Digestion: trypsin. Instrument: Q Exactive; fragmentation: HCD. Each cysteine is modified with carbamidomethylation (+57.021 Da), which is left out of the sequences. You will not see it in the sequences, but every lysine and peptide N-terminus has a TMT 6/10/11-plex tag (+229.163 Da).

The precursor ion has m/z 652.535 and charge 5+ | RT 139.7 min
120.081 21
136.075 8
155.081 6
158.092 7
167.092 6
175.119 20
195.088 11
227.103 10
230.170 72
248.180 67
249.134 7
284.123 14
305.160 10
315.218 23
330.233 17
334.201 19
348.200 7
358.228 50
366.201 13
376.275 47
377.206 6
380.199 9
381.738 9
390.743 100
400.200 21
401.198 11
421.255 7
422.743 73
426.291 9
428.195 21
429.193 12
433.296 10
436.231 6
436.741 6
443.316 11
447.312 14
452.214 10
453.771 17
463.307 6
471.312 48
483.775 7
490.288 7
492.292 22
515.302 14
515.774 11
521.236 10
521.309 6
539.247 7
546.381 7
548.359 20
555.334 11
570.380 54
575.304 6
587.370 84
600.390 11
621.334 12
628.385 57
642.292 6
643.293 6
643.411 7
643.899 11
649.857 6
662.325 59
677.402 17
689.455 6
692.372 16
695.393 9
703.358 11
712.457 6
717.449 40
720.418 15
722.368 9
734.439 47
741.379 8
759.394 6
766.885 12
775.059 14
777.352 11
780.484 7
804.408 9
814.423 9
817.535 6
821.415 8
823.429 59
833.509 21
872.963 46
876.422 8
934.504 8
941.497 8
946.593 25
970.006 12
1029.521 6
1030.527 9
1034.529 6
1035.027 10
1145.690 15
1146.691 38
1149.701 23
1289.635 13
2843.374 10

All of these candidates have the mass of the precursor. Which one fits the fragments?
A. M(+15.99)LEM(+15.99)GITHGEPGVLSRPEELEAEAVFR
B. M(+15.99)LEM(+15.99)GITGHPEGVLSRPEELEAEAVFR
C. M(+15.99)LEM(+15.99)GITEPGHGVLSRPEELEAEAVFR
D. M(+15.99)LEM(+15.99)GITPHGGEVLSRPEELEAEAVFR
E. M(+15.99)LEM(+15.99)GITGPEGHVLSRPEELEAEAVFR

E - M(+15.99)LEM(+15.99)GITGPEGHVLSRPEELEAEAVFR.

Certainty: confident, 99%
Ions assigned:
230.170 → whole tag
823.429 → y14 2+
872.963 → y15 2+
492.292 → y4
120.081 → imm(F)
175.119 → y1
692.372 → y6
775.059 → y21 3+
1289.635 → y11
970.006 → y17 2+
766.885 → y13 2+
621.334 → y5
555.334 → b3-CH4SO
305.160 → y2-NH3
1035.027 → y18 2+ 13C
814.423 → y14-H2O 2+
722.368 → y19 3+
426.291 → b2-CH4SO
934.504 → y8
821.415 → y7
741.379 → y20 3+
941.497 → y16 2+
490.288 → b2
421.255 → y3
158.092 → y1-NH3
1034.529 → y18 2+
377.206 → b1
759.394 → b5-CH4SO